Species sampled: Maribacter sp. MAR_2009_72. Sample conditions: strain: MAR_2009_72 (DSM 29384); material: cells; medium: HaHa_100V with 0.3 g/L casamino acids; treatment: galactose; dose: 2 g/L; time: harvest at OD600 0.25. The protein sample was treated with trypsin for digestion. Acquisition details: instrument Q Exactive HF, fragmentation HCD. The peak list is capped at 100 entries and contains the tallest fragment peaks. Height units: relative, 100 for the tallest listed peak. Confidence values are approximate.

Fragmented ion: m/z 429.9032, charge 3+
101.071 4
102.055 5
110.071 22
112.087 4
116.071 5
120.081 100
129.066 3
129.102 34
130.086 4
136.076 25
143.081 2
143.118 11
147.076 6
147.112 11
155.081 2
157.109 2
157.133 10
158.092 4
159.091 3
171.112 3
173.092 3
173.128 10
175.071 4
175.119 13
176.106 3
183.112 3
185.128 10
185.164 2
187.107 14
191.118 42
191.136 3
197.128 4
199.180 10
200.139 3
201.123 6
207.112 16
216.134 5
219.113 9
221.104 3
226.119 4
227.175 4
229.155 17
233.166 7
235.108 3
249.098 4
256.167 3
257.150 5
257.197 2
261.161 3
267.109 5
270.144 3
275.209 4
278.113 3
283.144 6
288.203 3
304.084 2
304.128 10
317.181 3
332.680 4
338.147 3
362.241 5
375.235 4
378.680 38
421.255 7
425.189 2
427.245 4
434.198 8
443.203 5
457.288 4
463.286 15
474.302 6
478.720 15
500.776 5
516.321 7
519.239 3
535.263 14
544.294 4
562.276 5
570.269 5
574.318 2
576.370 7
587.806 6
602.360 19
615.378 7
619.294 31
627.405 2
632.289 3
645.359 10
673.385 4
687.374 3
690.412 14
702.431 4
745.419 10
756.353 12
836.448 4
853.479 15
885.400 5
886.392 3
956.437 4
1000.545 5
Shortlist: {"ISSFYNITSKK": "high"}
Formula: C59H94N14O18
Theoretical neutral mass: 1286.6871 Da
Precursor error: +0.6 ppm
Explained intensity: 35%
Bonds covered: 10 of 10
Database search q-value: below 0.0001
Neutral mass: 1286.688 Da
Annotated peaks: 120.081 = imm(F); 129.102 = y1-H2O; 130.086 = y1-NH3; 136.076 = imm(Y); 147.112 = y1; 173.128 = a2; 183.112 = b2-H2O; 201.123 = b2; 257.197 = y2-H2O; 270.144 = b3-H2O; 275.209 = y2; 317.181 = int TSK; 362.241 = y3; 427.245 = y7²⁺; 463.286 = y4; 500.776 = y8²⁺; 544.294 = y9²⁺; 576.370 = y5; 587.806 = y10²⁺; 673.385 = y6-NH3; 690.412 = y6; 836.448 = y7-NH3; 853.479 = y7; 1000.545 = y8
Likely co-fragmented peptide: AFIAEHGSWNR (3+, m/z 429.88): 175.119 = y1; 219.113 = b2; 562.276 = y4; 619.294 = y5; 756.353 = y6; 885.400 = y7; 956.437 = y8